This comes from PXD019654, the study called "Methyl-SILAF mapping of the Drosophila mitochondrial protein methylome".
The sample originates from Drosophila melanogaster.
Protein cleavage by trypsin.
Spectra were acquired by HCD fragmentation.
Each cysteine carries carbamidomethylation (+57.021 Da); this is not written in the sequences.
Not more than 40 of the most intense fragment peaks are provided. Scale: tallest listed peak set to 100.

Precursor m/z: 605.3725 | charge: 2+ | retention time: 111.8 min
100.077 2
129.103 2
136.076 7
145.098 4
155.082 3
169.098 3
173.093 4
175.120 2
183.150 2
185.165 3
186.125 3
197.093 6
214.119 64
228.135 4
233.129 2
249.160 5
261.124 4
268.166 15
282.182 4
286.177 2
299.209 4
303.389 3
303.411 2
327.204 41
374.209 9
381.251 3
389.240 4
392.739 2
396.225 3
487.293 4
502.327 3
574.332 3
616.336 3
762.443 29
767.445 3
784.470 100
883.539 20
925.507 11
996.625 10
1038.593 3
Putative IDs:
- VNIVPLNALTR, 99%
Molecular formula: C54H96N16O15
Calculated mass: 1208.7241 Da
Bond coverage: 5 of 10
Protein: Probable cytochrome P450 12a4, mitochondrial (Cyp12a4, Q9VE00)
Stretches of unproven order: V1-N2, P5-L6, N7-T10
Assignments: y1 (175.120), y5 (574.332), y7 (784.470), y7 2+ (392.739), y8 (883.539), y9 (996.625), b2 (214.119), b3 (327.204), y7-NH3 (767.445), b2-NH3 (197.093), a2 (186.125), a3 (299.209), int. NI (228.135), int. ALT-H2O (268.166), int. ALT (286.177), int. PLNA (396.225)